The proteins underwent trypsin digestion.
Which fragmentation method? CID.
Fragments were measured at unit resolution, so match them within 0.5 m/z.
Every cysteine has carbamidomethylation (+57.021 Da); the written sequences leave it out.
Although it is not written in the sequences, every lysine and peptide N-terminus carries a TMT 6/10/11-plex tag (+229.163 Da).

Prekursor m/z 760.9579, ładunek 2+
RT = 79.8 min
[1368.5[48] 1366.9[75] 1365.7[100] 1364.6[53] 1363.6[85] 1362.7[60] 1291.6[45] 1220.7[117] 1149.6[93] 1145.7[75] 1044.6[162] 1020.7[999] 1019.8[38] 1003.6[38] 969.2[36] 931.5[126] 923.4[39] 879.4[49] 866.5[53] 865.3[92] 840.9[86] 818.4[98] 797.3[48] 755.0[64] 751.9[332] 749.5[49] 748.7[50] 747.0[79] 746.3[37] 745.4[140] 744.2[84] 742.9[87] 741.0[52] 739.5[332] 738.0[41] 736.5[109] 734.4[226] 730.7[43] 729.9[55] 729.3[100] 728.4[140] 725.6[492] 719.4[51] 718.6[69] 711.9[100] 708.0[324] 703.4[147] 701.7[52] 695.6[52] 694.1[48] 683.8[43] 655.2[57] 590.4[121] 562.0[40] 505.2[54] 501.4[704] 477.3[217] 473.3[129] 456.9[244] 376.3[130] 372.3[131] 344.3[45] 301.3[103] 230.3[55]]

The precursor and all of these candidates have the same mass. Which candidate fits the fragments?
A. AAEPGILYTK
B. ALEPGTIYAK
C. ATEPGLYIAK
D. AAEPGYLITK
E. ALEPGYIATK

Selected: D, AAEPGYLITK. For the b and y ions, the match counts are 13 for A, 4 for B, 4 for C, 17 for D and 6 for E.

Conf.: 99%
What each peak is: [(376.3, "y1"), (477.3, "y2"), (590.4, "y3"), (703.4, "y4"), (1020.7, "y7"), (1149.6, "y8"), (1220.7, "y9"), (301.3, "b1"), (372.3, "b2"), (501.4, "b3"), (818.4, "b6"), (931.5, "b7"), (1044.6, "b8"), (1145.7, "b9"), (1003.6, "y7-NH3"), (344.3, "a2"), (473.3, "a3"), (751.9, "precursor-H2O^2")]